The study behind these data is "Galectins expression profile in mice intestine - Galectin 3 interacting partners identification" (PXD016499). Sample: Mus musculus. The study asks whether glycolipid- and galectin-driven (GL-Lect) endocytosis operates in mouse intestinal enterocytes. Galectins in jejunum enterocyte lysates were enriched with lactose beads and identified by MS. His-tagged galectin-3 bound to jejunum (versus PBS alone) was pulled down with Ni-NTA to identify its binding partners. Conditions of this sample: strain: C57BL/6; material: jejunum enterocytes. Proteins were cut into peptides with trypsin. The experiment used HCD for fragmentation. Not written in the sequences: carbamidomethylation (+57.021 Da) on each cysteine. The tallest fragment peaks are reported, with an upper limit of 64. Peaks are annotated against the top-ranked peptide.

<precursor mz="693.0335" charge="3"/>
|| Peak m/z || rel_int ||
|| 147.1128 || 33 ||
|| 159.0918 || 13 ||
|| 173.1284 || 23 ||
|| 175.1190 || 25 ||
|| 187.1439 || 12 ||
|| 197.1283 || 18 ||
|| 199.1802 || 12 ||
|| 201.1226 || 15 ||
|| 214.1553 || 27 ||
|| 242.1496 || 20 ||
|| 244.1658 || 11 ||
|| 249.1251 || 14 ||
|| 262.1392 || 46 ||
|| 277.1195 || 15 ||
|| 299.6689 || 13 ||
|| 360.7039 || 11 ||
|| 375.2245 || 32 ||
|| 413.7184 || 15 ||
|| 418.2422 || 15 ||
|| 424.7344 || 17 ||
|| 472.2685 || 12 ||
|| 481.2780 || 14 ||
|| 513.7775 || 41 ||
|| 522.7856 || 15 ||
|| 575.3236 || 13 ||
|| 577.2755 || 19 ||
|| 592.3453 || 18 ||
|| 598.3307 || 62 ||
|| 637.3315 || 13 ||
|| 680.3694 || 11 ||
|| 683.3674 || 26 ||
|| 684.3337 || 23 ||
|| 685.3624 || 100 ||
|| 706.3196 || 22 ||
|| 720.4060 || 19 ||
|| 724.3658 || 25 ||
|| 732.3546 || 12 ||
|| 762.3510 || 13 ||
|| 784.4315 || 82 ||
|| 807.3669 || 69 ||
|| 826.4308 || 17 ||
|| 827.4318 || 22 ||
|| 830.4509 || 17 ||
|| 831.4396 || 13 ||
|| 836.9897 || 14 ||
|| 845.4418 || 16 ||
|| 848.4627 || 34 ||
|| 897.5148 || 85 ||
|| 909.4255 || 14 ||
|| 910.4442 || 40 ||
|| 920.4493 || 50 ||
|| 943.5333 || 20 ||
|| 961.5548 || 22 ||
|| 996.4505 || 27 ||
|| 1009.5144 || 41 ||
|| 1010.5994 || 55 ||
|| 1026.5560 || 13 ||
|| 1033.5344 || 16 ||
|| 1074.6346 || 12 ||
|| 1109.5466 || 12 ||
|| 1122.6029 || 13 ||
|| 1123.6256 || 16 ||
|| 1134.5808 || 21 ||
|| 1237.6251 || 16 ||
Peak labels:
y1	175.1190
y4	577.2755
y5	706.3196
y6	807.3669
y7	920.4493
y8	1033.5344
y9	1134.5808
b10++	522.7856
b8-H2O	826.4308
b8-H2O++	413.7184
b10-H2O	1026.5560
b10-H2O++	513.7775
Proposed peptide: HHGIQLGTVTLITELCER [fairly confident, 90%]
Modified residues: only the fixed ones; Molecular formula: C89H149N27O28S; Matched intensity: 20%; Cleavages seen: 7 of 17; Protein: AP-1 complex subunit gamma-like 2 (Ap1g2, O88512); Location: 188-205; Neutral mass: 2076.079 Da; Residues whose order the peaks leave open: H1-V9, L15-E17